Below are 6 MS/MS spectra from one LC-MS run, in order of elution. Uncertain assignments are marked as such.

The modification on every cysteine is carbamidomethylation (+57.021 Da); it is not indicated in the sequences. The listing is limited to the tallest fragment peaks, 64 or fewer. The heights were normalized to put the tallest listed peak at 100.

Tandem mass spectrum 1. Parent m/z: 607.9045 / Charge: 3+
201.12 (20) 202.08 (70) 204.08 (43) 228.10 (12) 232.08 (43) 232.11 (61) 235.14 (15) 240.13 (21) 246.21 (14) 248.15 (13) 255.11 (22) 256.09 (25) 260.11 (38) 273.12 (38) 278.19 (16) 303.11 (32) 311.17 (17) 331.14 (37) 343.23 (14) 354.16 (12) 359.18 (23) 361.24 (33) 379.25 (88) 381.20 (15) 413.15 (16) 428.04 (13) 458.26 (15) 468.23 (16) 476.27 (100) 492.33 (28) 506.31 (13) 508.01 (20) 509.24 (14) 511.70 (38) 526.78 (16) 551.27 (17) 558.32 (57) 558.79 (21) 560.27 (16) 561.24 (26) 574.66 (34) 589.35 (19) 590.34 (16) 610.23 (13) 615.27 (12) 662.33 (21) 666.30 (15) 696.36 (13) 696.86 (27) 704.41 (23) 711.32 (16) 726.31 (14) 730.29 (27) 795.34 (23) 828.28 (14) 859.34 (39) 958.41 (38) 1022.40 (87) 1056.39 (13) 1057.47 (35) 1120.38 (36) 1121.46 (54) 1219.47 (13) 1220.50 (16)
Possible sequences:
1. NSAACVVYEDM(ox)SHS(ph)R, 75%
2. NSAACVVYEDM(ox)S(ph)HSR, 20%
Peak labels, assuming the first: 202.08: b2, 255.11: b3-H2O, 256.09: b3-NH3, 273.12: b3, 303.11: internal AAC, 331.14: internal ACV, 359.18: internal CVV, 381.20: y3-H3PO4, 468.23: y4-H3PO4, 511.70: y8-H3PO4²⁺, 561.24: y9-H3PO4²⁺, 610.23: y9²⁺, 615.27: y5-H3PO4, 726.31: y12-H3PO4²⁺, 730.29: y6-H3PO4, 828.28: y6, 859.34: y7-H3PO4, 1022.40: y8-H3PO4, 1120.38: y8, 1121.46: y9-H3PO4, 1219.47: y9

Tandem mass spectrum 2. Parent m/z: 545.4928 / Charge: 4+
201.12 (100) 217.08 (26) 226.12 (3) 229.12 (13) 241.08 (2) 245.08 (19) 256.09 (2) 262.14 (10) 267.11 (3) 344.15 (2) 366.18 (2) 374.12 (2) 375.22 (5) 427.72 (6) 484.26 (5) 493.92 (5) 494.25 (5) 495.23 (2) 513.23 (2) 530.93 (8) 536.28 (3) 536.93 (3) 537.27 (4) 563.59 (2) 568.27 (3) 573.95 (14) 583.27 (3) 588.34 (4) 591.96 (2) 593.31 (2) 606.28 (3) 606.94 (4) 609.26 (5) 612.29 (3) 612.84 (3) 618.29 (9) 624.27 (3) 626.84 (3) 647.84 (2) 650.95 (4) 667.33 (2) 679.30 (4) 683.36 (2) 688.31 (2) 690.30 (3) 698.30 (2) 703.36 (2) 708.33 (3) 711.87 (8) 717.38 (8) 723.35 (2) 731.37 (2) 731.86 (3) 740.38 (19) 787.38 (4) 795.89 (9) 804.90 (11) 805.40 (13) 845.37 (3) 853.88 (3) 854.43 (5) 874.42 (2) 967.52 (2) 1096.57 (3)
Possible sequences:
1. DLDEEGS(ph)EKELHENVLDK, 99%
Peak labels: 201.12: a2, 217.08: internal DE-CO, 229.12: b2, 245.08: internal DE, 262.14: y2, 267.11: internal HE, 344.15: b3, 374.12: internal DEE, 375.22: y3, 427.72: y7²⁺, 484.26: y8²⁺, 588.34: y5, 612.84: y10²⁺, 650.95: y16³⁺, 711.87: y12-H3PO4²⁺, 717.38: y6, 740.38: y13-H3PO4²⁺, 804.90: y14-H3PO4²⁺, 805.40: y14-H3PO4²⁺+i, 845.37: y14-NH3²⁺, 854.43: y7, 967.52: y8, 1096.57: y9

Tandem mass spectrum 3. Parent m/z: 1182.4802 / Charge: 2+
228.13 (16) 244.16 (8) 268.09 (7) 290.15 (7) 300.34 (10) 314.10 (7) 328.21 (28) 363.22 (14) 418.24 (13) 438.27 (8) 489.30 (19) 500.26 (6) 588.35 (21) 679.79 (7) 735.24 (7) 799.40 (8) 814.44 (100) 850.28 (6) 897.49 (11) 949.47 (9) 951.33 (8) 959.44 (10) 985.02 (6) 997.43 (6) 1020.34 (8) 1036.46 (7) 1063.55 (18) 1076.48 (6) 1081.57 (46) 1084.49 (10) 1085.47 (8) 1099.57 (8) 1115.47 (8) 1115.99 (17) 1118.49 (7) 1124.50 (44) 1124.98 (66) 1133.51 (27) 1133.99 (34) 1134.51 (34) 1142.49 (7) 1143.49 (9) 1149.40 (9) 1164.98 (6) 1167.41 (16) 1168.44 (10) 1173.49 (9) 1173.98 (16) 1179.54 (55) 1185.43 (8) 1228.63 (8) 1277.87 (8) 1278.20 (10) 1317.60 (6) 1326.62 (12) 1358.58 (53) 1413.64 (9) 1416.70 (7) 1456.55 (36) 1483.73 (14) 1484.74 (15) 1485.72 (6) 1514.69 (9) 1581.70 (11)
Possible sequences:
1. DSESSNDDTSFPST(ph)PEGIKDR, 90%
2. DSESSNDDTSFPS(ph)TPEGIKDR, 5%
Peak labels, assuming the first: 290.15: y2, 314.10: b3-H2O, 418.24: y3, 588.35: y5, 735.24: b7, 814.44: y7, 850.28: b8, 897.49: y8-H3PO4, 951.33: b9, 1020.34: b10-H2O, 1081.57: y10-H3PO4, 1124.98: y20²⁺, 1133.51: prec-H3PO4²⁺, 1167.41: b11-H2O, 1173.49: prec-H2O²⁺, 1173.98: prec-NH3²⁺, 1179.54: y10, 1185.43: b11, 1228.63: y11-H3PO4, 1326.62: y11, 1413.64: y12, 1416.70: y13-H3PO4, 1514.69: y13

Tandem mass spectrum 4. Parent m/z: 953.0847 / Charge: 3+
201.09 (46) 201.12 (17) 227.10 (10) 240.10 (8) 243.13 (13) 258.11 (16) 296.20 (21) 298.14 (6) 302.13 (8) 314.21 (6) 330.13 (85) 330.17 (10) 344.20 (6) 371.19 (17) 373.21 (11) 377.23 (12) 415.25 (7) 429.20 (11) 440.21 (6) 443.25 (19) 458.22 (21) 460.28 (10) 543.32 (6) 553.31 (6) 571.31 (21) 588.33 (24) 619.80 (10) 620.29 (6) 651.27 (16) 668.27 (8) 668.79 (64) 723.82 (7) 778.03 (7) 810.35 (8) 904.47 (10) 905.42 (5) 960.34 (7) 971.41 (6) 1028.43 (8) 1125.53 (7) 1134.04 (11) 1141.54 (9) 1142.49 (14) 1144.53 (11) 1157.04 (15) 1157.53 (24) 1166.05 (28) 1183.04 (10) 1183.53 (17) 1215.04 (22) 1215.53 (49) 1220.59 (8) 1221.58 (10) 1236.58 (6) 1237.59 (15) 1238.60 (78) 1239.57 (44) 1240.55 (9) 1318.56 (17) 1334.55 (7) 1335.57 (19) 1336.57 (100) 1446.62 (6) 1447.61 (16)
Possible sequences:
1. (ac)-SAEVPEAASAEEQKEM(ox)EDKVTS(ph)PEK, 50%
2. (ac)-SAEVPEAASAEEQKEM(ox)EDKVT(ph)SPEK, 5%
Peak labels, assuming the first: 201.09: b2, 302.13: a3, 330.13: b3, 373.21: y3, 429.20: b4, 1166.05: y21-H3PO4²⁺

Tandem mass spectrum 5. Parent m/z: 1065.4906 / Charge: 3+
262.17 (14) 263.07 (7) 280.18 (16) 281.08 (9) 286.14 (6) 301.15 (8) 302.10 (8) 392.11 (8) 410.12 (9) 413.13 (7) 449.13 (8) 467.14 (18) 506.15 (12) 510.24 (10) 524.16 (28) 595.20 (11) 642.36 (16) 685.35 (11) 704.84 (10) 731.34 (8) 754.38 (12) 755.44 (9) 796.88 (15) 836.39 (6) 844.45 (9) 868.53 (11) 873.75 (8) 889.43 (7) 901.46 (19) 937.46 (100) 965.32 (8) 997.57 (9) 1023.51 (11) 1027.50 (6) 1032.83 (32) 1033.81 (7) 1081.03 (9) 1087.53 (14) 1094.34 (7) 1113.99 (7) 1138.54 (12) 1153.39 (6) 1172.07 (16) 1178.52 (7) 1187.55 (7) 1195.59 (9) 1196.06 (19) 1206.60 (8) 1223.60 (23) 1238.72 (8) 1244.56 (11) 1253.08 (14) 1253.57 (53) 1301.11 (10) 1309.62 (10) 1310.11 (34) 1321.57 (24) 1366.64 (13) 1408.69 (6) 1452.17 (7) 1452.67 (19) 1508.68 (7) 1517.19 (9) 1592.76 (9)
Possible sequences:
1. KGDGVLDS(ph)PDSGLPPSPSPSHWGLAAGGGGGER, 90%
Peak labels: 301.15: b3, 685.35: b7, 704.84: y15²⁺, 731.34: y9, 754.38: b8-H3PO4, 796.88: y17²⁺, 901.46: y11, 937.46: y20²⁺, 1032.83: prec-H3PO4³⁺, 1087.53: y12, 1172.07: y25²⁺, 1223.60: b13-H3PO4, 1321.57: b13, 1408.69: y15, 1592.76: y17

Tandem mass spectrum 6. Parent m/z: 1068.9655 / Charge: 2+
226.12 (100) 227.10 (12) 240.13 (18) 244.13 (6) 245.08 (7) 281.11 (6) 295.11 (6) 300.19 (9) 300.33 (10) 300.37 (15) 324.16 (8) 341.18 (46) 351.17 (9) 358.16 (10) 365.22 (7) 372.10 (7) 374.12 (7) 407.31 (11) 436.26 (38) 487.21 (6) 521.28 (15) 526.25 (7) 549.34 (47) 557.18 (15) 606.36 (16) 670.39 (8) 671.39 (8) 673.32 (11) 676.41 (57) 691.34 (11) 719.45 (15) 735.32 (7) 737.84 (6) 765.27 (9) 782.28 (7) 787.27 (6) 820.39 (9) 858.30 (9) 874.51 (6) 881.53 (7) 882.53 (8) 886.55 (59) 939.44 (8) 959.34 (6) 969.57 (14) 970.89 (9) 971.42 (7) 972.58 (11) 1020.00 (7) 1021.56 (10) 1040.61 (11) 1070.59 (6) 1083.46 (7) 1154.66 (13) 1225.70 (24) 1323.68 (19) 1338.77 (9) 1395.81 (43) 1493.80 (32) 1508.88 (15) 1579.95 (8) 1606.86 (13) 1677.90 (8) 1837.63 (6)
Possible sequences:
1. SVLEDFFTAT(ph)EGQYQPQP, 80%
2. SVLEDFFT(ph)ATEGQYQPQP, 5%
Peak labels, assuming the first: 226.12: y2-H2O, 227.10: y2-NH3, 244.13: y2, 300.19: b3, 324.16: y3-NH3, 341.18: y3, 526.25: b5-H2O, 673.32: b6-H2O, 691.34: b6, 820.39: b7-H2O, 939.44: b8

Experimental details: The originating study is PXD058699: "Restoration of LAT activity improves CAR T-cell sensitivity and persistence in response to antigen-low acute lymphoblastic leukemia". This sample is of Homo sapiens origin. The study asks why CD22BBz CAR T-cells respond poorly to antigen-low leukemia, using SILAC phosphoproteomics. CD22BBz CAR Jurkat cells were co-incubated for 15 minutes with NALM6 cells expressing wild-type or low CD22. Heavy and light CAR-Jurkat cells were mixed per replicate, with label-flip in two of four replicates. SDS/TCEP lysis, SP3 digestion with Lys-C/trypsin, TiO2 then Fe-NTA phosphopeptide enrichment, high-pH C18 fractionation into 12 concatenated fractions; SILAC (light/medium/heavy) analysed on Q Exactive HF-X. The sample: strain: Jurkat (CD22BBz CAR clone) co-incubated with NALM6; material: cells; time: 15 min co-incubation; extract: phosphopeptides (TiO2 and Fe-NTA enrichment); fraction: high pH fraction 6. The sample was digested using trypsin. Precursors were fragmented using HCD; instrument: Q Exactive HF-X.